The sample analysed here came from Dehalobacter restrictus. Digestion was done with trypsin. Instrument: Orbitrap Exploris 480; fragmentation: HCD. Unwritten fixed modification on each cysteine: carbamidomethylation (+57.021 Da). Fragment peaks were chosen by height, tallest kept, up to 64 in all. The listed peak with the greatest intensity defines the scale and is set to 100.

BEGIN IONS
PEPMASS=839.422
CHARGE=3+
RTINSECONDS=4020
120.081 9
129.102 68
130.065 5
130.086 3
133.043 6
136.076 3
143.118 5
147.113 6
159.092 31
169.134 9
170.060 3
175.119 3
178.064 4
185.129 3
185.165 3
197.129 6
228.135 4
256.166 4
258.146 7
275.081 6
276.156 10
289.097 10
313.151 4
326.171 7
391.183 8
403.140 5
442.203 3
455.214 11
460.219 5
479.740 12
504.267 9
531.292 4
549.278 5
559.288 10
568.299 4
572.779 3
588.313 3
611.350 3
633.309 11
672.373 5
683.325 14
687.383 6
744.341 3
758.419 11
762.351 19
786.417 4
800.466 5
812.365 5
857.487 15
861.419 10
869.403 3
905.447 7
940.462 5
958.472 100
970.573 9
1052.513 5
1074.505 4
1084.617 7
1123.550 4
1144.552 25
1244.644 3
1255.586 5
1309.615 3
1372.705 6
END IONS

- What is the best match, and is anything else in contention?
    GLKPGGTFVLNCQWPVEELDEK [0.99]

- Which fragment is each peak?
  - 120.08: immonium F
- 129.10: y1-H2O
- 130.09: y1-NH3
- 133.04: immonium C(cam)
- 143.12: a2
- 147.11: y1
- 159.09: immonium W
- 169.13: internal PV-CO
- 197.13: internal PV
- 228.14: internal LN
- 258.15: y2-H2O
- 275.08: internal NC
- 276.16: y2
- 289.10: internal CQ
- 313.15: internal PGGT
- 326.17: internal PVE
- 391.18: y3
- 403.14: internal NCQ
- 455.21: internal PVEE
- 460.22: internal PGGTF
- 479.74: y8++
- 504.27: y4
- 559.29: internal PGGTFV
- 568.30: internal PVEEL
- 572.78: y9++
- 611.35: b7
- 633.31: y5
- 683.33: internal PVEELD
- 744.34: y6-H2O
- 758.42: b8
- 762.35: y6
- 857.49: b9
- 861.42: y7
- 940.46: y8-H2O
- 958.47: y8
- 970.57: b10
- 1084.62: b11
- 1144.55: y9
- 1244.64: b12
- 1255.59: y10-NH3
- 1372.71: b13

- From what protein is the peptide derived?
  Pyruvate:ferredoxin oxidoreductase (nifJ, A0A857DFJ8), residues 501 to 522.